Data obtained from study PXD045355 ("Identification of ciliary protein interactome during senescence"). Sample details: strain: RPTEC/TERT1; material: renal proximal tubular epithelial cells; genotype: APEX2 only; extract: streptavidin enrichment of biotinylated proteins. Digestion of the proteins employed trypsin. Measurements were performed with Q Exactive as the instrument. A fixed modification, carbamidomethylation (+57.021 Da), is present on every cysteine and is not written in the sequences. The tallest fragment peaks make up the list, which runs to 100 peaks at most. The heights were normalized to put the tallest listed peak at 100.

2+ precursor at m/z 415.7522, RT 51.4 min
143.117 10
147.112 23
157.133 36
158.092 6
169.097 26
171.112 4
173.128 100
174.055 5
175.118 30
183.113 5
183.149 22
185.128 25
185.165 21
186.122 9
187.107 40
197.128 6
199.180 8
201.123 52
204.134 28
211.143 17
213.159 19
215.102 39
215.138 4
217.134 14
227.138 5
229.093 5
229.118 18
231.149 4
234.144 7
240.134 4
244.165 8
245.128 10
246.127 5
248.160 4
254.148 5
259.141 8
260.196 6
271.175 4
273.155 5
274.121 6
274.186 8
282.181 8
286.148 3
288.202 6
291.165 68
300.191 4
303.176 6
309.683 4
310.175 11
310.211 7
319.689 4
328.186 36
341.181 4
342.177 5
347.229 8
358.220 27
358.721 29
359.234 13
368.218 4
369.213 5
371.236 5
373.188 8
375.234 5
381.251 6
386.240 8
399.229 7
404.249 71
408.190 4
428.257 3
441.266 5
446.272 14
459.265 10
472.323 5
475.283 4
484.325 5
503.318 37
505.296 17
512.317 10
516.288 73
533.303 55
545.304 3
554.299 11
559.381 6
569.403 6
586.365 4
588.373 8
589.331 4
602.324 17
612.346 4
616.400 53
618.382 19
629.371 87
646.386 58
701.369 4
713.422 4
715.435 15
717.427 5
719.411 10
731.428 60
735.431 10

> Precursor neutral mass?
829.490 Da, i.e. (m/z − 1.00728) × 2.

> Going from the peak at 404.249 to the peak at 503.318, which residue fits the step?
Difference 99.069, in line with valine (V) (residue mass 99.068).

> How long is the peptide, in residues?
Length: 8 residues.

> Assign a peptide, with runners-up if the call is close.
{"VDLVLSGK": "99%"}

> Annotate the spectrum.
404.249  y4
291.165  y3
731.428  y7
616.400  y6
187.107  a2
215.102  b2
503.318  y5
328.186  b3
204.134  y2
147.112  y1
310.175  b3-H2O
186.122  y2-H2O
386.240  y4-H2O
273.155  y3-H2O
300.191  a3
713.422  y7-H2O

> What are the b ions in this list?
b2 and b3.

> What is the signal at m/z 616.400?
That's y6 at m/z 616.400, in other words the last 6 residues (LVLSGK), charge 1+.